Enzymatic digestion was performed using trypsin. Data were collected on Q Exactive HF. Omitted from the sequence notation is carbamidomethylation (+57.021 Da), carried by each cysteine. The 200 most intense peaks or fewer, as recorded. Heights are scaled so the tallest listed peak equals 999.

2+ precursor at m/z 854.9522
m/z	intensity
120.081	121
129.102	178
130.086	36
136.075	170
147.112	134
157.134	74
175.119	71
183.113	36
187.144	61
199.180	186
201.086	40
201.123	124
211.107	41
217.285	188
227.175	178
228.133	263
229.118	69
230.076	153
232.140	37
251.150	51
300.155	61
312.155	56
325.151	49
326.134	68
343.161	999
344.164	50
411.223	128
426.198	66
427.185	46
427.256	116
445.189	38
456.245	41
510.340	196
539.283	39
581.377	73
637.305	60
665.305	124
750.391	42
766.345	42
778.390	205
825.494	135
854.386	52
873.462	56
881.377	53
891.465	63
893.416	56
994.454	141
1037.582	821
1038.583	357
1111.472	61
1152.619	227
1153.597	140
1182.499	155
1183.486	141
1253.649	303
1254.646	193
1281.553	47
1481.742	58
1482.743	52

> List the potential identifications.
* INDLTDPN(deam)MLAHLLK, probability 98%

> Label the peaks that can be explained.
147.112 (y1) | 510.340 (y4) | 581.377 (y5) | 825.494 (y7) | 1037.582 (y9) | 1152.619 (y10) | 1253.649 (y11) | 228.133 (b2) | 343.161 (b3) | 456.245 (b4) | 129.102 (y1-H2O) | 130.086 (y1-NH3) | 211.107 (b2-NH3) | 325.151 (b3-H2O) | 326.134 (b3-NH3) | 539.283 (b5-H2O) | 199.180 (internal-LL-CO) | 201.123 (internal-DL-CO) | 227.175 (internal-LL) | 229.118 (internal-DL) | 230.076 (internal-ND) | 251.150 (internal-HL) | 445.189 (internal-DLTD) | 665.305 (internal-PN(deam)MLAH) | 344.164 (b3 isotope) | 1038.583 (y9 isotope) | 1254.646 (y11 isotope)

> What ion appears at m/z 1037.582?
m/z 1037.582: y9, the last 9 residues (PNMLAHLLK), charge 1+.

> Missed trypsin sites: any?
It has none.

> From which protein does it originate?
Glyceraldehyde-3-phosphate dehydrogenase (gapC, Q8DVV3), residues 32 to 46.

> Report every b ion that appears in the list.
b2, b3 and b4.